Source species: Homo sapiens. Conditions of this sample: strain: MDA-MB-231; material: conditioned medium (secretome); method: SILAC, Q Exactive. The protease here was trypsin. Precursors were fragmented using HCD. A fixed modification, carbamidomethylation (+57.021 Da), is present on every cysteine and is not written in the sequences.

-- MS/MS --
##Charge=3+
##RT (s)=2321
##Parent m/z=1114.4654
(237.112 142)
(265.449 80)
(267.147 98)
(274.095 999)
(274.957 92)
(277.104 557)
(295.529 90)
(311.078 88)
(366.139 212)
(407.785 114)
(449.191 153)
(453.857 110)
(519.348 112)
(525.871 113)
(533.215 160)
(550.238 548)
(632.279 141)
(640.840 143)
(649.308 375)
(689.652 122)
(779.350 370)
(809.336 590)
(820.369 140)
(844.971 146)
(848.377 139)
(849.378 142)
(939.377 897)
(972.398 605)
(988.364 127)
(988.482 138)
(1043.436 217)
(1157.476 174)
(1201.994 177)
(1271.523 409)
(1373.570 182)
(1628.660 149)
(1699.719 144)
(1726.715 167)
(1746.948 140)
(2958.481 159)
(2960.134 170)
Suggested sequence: TCRDVFCPGSSTCVVDQTNNAYCVTCNR [90%]
Modifications: only the fixed ones
Chemical formula: C132H209N43O49S5
Theoretical neutral mass: 3340.3788 Da
Mass error: -1.3 ppm
Matched intensity: 51%
Cleavages seen: 13 of 27
Protein's organism: Homo sapiens
Observed mass: 3340.374 Da
Stretches of unproven order: T1-D4, P8-V15, D16-T18, C26-R28
Ions assigned: y3 (449.191); y4 (550.238); y5 (649.308); y6 (809.336); y7 (972.398); y8 (1043.436); y9 (1157.476); y10 (1271.523); y21 2+ (1201.994); b4 (533.215); b5 (632.279); b6 (779.350); b7 (939.377); b15 (1726.715)